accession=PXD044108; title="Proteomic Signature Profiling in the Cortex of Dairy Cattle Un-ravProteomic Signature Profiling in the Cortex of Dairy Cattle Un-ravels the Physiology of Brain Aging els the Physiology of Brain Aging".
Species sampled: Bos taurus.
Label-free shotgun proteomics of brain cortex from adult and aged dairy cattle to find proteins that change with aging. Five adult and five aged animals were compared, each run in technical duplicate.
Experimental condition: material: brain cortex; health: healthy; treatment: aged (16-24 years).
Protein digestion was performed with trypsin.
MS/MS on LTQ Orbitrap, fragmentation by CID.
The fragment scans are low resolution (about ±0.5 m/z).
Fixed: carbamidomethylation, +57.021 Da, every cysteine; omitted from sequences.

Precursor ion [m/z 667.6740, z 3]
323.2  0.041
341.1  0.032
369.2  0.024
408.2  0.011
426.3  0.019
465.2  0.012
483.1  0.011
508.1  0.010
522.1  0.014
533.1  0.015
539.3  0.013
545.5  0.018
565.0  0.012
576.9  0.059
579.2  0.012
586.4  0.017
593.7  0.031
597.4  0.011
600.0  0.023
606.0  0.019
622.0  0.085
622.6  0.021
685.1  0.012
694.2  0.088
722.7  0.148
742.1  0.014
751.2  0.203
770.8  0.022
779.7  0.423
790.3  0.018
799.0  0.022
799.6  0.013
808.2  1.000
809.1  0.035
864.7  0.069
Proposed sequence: EGSIGGGGGSGGGGGGGGLKPSITK (fairly confident)
Elemental formula: C81H137N27O32 | Intensity explained: 84% | Bond coverage: 8 of 24 | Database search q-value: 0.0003 | Organism: Bos taurus | Neutral mass: 2000.000 Da | Stretches of unproven order: E1-S3, G9-S10, G12-K25
Matched peaks:
  369.2 b4-H2O
  576.9 y22+++
  593.7 y14++
  622.0 y15++
  694.2 y17++
  722.7 y18++
  751.2 y19++
  779.7 y20++
  799.0 y21-H2O++
  808.2 y21++
  864.7 y22++